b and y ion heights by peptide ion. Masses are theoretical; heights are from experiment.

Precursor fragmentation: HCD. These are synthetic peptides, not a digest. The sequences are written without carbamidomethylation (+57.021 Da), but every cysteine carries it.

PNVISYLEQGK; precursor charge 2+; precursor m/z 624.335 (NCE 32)
147.11 28 y1
204.13 93 y2
212.10 999 b2
311.17 685 b3
332.19 184 y3
424.26 68 b4
461.24 172 y4
511.29 24 b5
574.32 164 y5
674.35 22 b6
737.38 166 y6
787.43 6 b7
824.41 704 y7
916.48 6 b8
937.50 512 y8
1036.57 240 y9
1150.61 195 y10

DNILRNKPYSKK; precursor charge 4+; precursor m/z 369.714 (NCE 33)
147.11 999 y1
230.08 216 b2
275.21 156 y2
311.68 707 y5++
340.87 244 y8+++
362.24 323 y3
378.56 650 y9+++
416.26 345 y10+++
454.27 73 y11+++
525.30 396 y4
567.34 220 y9++
622.36 563 y5

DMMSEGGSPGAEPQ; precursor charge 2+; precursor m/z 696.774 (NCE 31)
147.08 179 y1
244.13 999 y2
247.07 120 b2
373.17 39 y3
378.12 30 b3
444.21 12 y4
465.15 15 b4
598.28 172 y6
708.23 12 b7
795.26 36 b8
1149.42 11 b12

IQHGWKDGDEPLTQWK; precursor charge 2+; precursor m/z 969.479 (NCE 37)
147.11 250 y1
242.15 173 b2
333.19 999 y2
379.21 522 b3
436.23 322 b4
461.25 157 y3
519.24 55 b9++
562.30 388 y4
622.31 238 b5
632.29 88 b11++
750.40 111 b6
772.44 512 y6
848.91 54 y14++
865.43 66 b7
901.48 135 y7
922.45 44 b8
1037.48 130 b9
1073.53 163 y9
1166.52 200 b10
1188.55 142 y10
1316.65 81 y11
1477.71 39 b13
1559.75 81 y13

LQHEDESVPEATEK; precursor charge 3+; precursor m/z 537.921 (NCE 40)
147.11 324 y1
242.15 47 b2
276.16 116 y2
312.14 32 b5++
337.67 550 y6++
377.20 210 y3
379.21 219 b3
420.18 48 b7++
448.24 387 y4
508.25 165 b4
577.28 372 y5
623.28 183 b5
674.34 999 y6
752.32 121 b6
839.35 232 b7

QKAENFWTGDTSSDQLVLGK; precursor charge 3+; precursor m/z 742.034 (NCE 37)
147.11 505 y1
204.13 999 y2
317.22 962 y3
328.20 128 b3
416.29 333 y4
457.24 92 b4
529.37 254 y5
571.28 109 b5
657.43 113 y6
683.31 92 b12++
718.35 170 b6
772.46 150 y7
859.49 238 y8
904.43 140 b7
946.52 328 y9
1047.57 161 y10
1219.62 147 y12
1320.66 82 y13

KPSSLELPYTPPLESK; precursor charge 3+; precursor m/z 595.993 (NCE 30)
147.11 156 y1
234.14 90 y2
287.17 47 y5++
335.69 424 y6++
378.22 54 b7++
386.22 62 y7++
426.74 228 b8++
513.30 62 b5
516.27 359 y9++
558.80 96 b10++
572.82 52 y10++
573.32 221 y5
642.35 438 b6
670.38 933 y6
737.40 58 y13++
755.43 999 b7
771.42 406 y7
934.49 185 y8
1015.55 156 b9
1031.54 166 y9
1116.59 77 b10